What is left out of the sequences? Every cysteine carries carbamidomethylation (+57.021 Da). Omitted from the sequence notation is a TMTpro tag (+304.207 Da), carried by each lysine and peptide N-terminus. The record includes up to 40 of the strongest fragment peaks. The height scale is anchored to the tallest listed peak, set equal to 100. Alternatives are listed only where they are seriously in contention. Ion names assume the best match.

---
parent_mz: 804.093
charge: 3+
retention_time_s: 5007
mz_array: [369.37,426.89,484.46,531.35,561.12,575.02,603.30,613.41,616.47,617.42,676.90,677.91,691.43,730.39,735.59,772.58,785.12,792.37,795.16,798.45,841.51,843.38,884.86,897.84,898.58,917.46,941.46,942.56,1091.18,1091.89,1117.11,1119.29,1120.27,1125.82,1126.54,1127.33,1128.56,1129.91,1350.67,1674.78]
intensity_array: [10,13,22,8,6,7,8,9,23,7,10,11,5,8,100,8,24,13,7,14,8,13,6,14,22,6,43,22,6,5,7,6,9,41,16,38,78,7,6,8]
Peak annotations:
mz,ion
369.37,b1²⁺
426.89,b2²⁺
484.46,b3²⁺
613.41,b5²⁺
616.47,y5
617.42,y5 13C
677.91,b6²⁺
735.59,b7²⁺
798.45,precursor-H2O³⁺
897.84,b10²⁺
941.46,y8
942.56,y8 13C
Sequences that fit:
* KDDEEEDPLDQLISR (0.99)
PTMs: only the fixed ones; Share of listed intensity explained: 43%; From protein: Cytochrome c oxidase assembly factor 4 homolog, mitochondrial (COA4, Q9NYJ1); Position in protein: 17-31; Observed mass: 2409.257 Da

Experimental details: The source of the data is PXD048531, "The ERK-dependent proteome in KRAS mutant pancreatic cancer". The sample was obtained from Homo sapiens. Conditions of this sample: material: cultured cells; health: pancreatic ductal adenocarcinoma (KRAS mutant); extract: total peptides (global proteome); multiplexed conditions: SCH772984 1 uM vs vehicle (DMSO), 1 h and 24 h; fraction: 8. The digest was prepared with trypsin. MS instrument: Orbitrap Fusion Lumos | fragmentation: CID. Fragment masses are of low resolution, good to about 0.5 m/z.